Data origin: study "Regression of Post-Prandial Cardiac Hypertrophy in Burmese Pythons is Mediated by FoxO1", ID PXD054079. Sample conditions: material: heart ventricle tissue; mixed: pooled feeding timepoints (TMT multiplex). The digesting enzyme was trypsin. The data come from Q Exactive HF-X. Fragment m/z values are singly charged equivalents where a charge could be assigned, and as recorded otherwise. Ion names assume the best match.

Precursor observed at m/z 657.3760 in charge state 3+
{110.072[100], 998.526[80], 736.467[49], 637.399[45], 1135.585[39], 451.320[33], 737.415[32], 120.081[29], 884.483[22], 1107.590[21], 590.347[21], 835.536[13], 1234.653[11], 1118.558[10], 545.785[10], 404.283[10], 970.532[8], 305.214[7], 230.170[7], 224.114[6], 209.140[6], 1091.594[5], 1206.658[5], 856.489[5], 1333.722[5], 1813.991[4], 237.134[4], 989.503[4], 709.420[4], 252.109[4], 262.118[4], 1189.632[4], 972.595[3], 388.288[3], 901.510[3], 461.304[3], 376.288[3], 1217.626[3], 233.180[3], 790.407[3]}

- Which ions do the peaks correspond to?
  y1 451.32, y2 637.40, y3 736.47, y4 835.54, y5 972.60, b1 404.28, b2 461.30, b3 590.35, b4 737.42, b5 884.48, b6 998.53, b7 1135.59, b8 1234.65, b9 1333.72, b7-NH3 1118.56, b8-NH3 1217.63, a1 376.29, a4 709.42, a5 856.49, a6 970.53, a7 1107.59, a8 1206.66, internal-HV-CO 209.14, internal-NH-CO 224.11, internal-HV 237.13, internal-NH 252.11, internal-FN 262.12, immonium H 110.07, immonium F 120.08, whole tag 305.21

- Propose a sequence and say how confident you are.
  (tmtpro)-VGEFFNHVVWK(tmtpro) (almost certain)